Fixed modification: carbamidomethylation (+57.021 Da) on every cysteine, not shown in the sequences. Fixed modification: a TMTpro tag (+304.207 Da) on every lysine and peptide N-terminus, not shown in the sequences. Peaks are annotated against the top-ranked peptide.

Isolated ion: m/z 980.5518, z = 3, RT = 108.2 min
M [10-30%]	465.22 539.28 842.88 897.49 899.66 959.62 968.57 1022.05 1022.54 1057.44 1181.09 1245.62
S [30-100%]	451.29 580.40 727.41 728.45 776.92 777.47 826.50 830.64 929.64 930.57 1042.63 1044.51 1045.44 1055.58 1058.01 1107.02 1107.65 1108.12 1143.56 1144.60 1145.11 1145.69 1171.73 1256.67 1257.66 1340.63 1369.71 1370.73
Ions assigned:
  539.28 y5+
  1044.51 y9+
  1143.56 y10+ +V
  1256.67 y11+ +I
  1369.71 y12+ +L
  1055.58 y19++
  830.64 b5+
  1042.63 b7+ +VI
  1171.73 b8+ +E
  842.88 b13++
  1145.11 b18++
  776.92 b12-H2O++
  465.22 y8++ or b6++
  929.64 b6+ or y8+
Best hit: VQQAVVIEQGTLLIVDNYLAVHGR
Confidence: probable
Modified residues: only the fixed ones | Formula: C126[13C]7H220N34[15N]2O38 | Calculated mass: 2938.6565 Da | Mass error: -7.8 ppm | Explained intensity: 37% | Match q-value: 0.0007 | Species: Streptomyces formicae | Neutral mass: 2938.634 Da | Residues the ladder does not order: V1-V5, V6-I7, Q9-L12, D16-Y18, A20-R24

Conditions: The sample was prepared from Streptomyces formicae. Sample conditions: material: whole-cell biomass; medium: SFM agar; time: 5 days growth. Digestion was done with trypsin. Fragmentation: CID; instrument: Orbitrap Eclipse. Fragment masses are of low resolution, good to about 0.5 m/z.